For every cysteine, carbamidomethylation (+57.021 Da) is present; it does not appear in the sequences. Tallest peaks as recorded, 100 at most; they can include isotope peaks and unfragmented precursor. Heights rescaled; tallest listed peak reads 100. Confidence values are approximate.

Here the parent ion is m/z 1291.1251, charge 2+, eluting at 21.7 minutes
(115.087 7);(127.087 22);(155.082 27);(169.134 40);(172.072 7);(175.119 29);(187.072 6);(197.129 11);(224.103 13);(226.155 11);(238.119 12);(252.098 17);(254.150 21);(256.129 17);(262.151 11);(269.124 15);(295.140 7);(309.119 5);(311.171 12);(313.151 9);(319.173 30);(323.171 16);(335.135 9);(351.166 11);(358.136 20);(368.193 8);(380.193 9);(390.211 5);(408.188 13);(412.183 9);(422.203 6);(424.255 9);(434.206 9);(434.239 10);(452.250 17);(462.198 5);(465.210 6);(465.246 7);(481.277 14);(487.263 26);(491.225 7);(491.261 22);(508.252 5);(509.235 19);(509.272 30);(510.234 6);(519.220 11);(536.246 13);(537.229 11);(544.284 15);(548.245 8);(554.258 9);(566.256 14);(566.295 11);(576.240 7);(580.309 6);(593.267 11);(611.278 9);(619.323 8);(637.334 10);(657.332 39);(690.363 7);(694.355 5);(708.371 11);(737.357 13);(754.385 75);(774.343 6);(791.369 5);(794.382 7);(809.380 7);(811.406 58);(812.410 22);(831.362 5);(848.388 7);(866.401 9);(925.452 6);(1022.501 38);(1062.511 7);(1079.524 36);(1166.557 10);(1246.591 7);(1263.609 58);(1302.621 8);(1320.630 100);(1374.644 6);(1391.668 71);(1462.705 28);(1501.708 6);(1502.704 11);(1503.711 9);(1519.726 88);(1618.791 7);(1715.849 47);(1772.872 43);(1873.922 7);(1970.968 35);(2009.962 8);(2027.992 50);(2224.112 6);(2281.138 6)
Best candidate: GENGPVGPTGPVGAAGPSGPNGPP[Oxidation]GPAGSR
Confidence: very likely, 90%
Modifications: oxidation on P24
Formula: C108H169N35O39
Calculated monoisotopic mass: 2580.2317 Da
Intensity explained: 79%
Bond coverage: 27 of 29
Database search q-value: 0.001
Protein: Collagen type I alpha 2 chain (COL1A2, F6RTI8)
Species: Equus caballus
Order not shown by the fragments: G1-E2, P5-V6
Interpreted peaks:
ion	m/z
internal GP-CO	127.087
internal GP	155.082
internal PV-CO	169.134
internal NG	172.072
y1	175.119
b2	187.072
internal PV	197.129
internal GPT-H2O	238.119
internal GPV	254.150
internal GPT	256.129
y2	262.151
internal NGP	269.124
internal GPVG	311.171
internal GPTG	313.151
y3	319.173
b4	358.136
internal NGPV	368.193
y4	390.211
internal PVGPT	452.250
y5	487.263
internal PVGPTG	509.272
internal PSGPNG	510.234
b6-H2O	536.246
b6-NH3	537.229
y6	544.284
b6	554.258
b7-H2O	593.267
b7	611.278
y7	657.332
y8-NH3	737.357
y8	754.385
b9-H2O	791.369
y9-NH3	794.382
b9	809.380
y9	811.406
y9 M+1	812.410
b10-H2O	848.388
b10	866.401
y10	925.452
y11	1022.501
y12	1079.524
y13	1166.557
y14-NH3	1246.591
y14	1263.609
y15-H2O	1302.621
y15	1320.630
y16-NH3	1374.644
y16	1391.668
y17	1462.705
y18-H2O	1501.708
y18-H2O M+1	1502.704
y18-H2O M+2	1503.711
y18	1519.726
y19	1618.791
y20	1715.849
y21	1772.872
y22	1873.922
y23	1970.968
y24	2027.992
y26	2224.112
y27	2281.138

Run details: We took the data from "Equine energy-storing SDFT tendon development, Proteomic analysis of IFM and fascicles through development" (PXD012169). The sample is from Equus caballus. Digestion: trypsin. Source instrument: Q Exactive.